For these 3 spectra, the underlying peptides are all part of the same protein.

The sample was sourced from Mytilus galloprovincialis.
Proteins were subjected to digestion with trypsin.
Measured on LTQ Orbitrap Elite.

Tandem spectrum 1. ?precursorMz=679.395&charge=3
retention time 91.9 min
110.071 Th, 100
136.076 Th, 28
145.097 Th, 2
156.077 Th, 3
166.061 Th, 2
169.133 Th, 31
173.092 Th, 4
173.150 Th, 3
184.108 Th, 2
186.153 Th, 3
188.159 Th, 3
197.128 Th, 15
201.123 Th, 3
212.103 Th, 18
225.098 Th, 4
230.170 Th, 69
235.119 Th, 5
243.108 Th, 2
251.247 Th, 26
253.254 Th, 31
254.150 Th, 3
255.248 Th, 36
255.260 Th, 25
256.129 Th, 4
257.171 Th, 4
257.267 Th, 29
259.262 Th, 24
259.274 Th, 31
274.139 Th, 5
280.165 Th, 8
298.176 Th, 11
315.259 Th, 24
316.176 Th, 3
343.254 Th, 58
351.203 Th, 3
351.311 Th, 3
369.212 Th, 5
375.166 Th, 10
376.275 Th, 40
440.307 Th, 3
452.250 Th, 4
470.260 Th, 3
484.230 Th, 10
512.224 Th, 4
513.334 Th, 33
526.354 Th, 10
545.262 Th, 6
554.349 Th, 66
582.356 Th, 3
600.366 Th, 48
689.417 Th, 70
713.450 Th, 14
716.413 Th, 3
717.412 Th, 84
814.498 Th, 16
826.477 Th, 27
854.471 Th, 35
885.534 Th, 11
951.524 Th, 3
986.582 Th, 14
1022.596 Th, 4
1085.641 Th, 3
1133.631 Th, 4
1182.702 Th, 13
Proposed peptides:
#1 [TMT6plex]-LPNYHPVTATLSHK[TMT6plex]	0.99
Peaks accounted for:
110.07  imm H
717.41  b4
689.42  a4
230.17  cleaved tag
554.35  b3
343.25  b1
600.37  y3
376.28  y1
854.47  b5
513.33  y2
169.13  int PV-CO
136.08  imm Y
826.48  a5
315.26  a1
212.10  int PN
814.50  y5
197.13  int PV
986.58  y7
713.45  y4
1182.70  y9
298.18  int PVT
885.53  y6
526.35  a3
375.17  int PNY
280.17  int PVT-H2O
235.12  int HP
369.21  int PVTA
274.14  int TAT
173.09  int TA
1133.63  b8-H2O
257.17  y2++
256.13  int TAT-H2O
225.10  int SH
512.22  int PNYH
582.36  y3-H2O
201.12  int VT
470.26  int PVTAT
951.52  b6
440.31  b2
1085.64  y8
145.10  int TA-CO
184.11  int PN-CO

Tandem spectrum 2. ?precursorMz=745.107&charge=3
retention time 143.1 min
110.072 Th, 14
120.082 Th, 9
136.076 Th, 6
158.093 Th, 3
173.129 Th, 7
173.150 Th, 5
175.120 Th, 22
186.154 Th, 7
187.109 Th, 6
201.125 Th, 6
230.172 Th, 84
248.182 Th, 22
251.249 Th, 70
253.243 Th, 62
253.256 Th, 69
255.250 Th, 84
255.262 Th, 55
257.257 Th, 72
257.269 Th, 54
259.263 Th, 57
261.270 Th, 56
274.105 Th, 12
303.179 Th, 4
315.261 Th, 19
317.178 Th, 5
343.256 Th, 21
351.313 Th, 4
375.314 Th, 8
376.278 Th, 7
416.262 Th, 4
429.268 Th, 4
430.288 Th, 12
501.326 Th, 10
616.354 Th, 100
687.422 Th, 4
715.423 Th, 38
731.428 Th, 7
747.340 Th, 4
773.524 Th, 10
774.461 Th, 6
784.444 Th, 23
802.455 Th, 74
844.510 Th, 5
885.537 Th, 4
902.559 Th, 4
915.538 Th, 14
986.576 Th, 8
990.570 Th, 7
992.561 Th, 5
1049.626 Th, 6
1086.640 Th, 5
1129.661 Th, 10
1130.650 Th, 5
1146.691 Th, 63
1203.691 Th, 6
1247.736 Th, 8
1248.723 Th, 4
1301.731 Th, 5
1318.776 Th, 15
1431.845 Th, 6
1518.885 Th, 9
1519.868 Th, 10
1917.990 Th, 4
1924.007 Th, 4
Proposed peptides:
#1 [TMT6plex]-LSADVSIATPFEK[TMT6plex]LQR	0.99
Peaks accounted for:
616.35  b4
230.17  cleaved tag
802.46  b6
1146.69  y7
715.42  b5
784.44  b6-H2O
175.12  y1
343.26  b1
315.26  a1
1318.78  y9
915.54  b7
430.29  b2
274.11  int SAD
1129.66  y7-NH3
501.33  b3
773.52  y4
1518.89  y11
120.08  imm F
986.58  b8
1247.74  y8
731.43  int PFEK[TMT6plex]
1431.85  y10
1049.63  y6
774.46  a6
687.42  a5
902.56  y5
885.54  y5-NH3
303.18  y2
416.26  y3
158.09  y1-NH3

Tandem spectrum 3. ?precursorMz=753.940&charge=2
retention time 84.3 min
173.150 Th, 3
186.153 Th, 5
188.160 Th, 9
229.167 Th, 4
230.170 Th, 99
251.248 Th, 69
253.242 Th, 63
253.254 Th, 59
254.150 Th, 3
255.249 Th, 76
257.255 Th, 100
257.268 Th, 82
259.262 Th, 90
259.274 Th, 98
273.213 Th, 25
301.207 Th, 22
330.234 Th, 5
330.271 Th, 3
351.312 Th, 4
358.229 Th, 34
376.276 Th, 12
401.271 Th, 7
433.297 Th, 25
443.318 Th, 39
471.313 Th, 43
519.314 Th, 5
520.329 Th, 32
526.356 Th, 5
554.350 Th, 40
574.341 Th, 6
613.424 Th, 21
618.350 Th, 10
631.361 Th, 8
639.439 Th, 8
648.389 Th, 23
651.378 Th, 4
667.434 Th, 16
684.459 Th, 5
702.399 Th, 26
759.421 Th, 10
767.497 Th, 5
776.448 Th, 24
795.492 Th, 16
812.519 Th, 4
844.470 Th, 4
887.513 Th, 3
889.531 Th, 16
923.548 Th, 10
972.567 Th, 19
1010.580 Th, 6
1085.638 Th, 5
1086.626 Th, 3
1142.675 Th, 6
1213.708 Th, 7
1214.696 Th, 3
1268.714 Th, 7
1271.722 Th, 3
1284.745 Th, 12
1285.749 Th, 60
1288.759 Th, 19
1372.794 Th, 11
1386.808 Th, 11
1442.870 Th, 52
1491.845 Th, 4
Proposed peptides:
#1 [TMT6plex]-AGLM[Oxidation]IQQSGK[TMT6plex]	0.99
Peaks accounted for:
230.17  cleaved tag
471.31  b3
554.35  b4-CH4SO
443.32  a3
358.23  b2
520.33  y3
433.30  y2
273.21  a1
776.45  y5
648.39  y4
301.21  b1
972.57  y7-CH4SO
667.43  b5-CH4SO
795.49  b6-CH4SO
889.53  y6
376.28  y1
923.55  b7-CH4SO
618.35  b4
759.42  y5-NH3
631.36  y4-NH3
1010.58  b8-CH4SO
1142.68  y9-CH4SO
330.23  a2

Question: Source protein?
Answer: Vitellinogen open beta-sheet domain-containing protein (MGAL_10B011716, A0A8B6HL13).